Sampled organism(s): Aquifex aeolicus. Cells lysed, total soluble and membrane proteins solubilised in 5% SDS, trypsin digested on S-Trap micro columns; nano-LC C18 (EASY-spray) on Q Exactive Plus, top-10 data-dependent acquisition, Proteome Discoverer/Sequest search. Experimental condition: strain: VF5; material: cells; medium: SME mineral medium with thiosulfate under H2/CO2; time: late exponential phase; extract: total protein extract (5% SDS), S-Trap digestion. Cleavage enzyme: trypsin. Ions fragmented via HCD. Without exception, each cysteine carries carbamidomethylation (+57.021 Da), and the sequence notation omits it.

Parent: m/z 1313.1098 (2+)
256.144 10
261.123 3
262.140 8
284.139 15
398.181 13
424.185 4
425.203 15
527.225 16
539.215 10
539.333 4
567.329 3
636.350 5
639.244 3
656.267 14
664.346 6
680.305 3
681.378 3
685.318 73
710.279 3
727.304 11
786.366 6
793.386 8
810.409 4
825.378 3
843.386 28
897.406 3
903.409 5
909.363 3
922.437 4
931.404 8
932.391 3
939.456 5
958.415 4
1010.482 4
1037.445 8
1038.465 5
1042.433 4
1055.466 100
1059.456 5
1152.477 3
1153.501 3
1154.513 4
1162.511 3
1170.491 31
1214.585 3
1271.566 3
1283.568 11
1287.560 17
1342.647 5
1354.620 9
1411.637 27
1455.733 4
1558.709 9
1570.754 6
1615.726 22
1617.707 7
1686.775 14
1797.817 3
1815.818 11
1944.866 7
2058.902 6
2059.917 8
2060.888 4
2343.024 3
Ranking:
* LGLPWNEEAGFGAIDPDGTPYYDK (99%)
Theoretical neutral mass: 2624.2071 Da
Explained intensity: 86%
Bond coverage: 17 of 23
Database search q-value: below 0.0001
Species: Aquifex aeolicus
Measured neutral mass: 2624.205 Da
Order not shown by the fragments: L1-W5, P20-Y21, D23-K24
Fragment matches: internal PW-CO = 256.144, internal PY = 261.123, y2 = 262.140, internal PW = 284.139, internal PWN = 398.181, internal PYY = 424.185, y3 = 425.203, internal PWNE = 527.225, internal PYYD = 539.215, a5 = 539.333, b5 = 567.329, internal PWNEE = 656.267, b6-NH3 = 664.346, b6 = 681.378, y5 = 685.318, internal PWNEEA = 727.304, y6 = 786.366, b7-NH3 = 793.386, b7 = 810.409, y7-H2O = 825.378, y7 = 843.386, b8-NH3 = 922.437, b8 = 939.456, y8 = 958.415, b9 = 1010.482, y9-H2O = 1037.445, y9 = 1055.466, y10-H2O = 1152.477, y21-H2O++ = 1162.511, y10 = 1170.491, b11 = 1214.585, y11 = 1283.568, b13 = 1342.647, y12 = 1354.620, y13 = 1411.637, b14 = 1455.733, y14 = 1558.709, b15 = 1570.754, y15 = 1615.726, y16 = 1686.775, y17-H2O = 1797.817, y17 = 1815.818, y18 = 1944.866, y19 = 2058.902, y19 13C = 2059.917